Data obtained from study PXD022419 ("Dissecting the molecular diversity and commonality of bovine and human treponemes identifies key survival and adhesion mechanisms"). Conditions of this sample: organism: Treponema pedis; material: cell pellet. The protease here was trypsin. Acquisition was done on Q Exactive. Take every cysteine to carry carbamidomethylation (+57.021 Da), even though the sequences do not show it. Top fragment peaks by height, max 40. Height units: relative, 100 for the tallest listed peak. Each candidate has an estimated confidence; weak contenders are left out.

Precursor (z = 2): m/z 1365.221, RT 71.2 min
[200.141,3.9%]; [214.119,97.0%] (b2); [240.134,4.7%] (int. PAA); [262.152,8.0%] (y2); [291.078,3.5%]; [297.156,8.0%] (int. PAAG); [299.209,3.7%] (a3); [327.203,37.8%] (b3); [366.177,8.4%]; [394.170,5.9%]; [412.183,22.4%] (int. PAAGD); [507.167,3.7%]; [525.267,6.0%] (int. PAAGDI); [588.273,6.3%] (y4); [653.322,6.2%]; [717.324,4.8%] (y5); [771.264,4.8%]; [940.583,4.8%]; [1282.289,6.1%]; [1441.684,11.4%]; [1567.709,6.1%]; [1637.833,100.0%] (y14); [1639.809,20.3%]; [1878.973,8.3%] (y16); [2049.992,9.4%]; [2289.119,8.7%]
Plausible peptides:
1) VNILPAAGDIQPVGNIQNVVEYYSR - 0.90
Elemental formula: C122H193N33O38
Monoisotopic mass: 2728.4184 Da
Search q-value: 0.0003
Protein: Small ribosomal subunit protein uS4 (rpsD, S6A7T9)
Precursor neutral mass: 2728.427 Da
Order not fixed by the main ion series: V1-N2, L4-D9, I10-Q11, P12-V20, S24-R25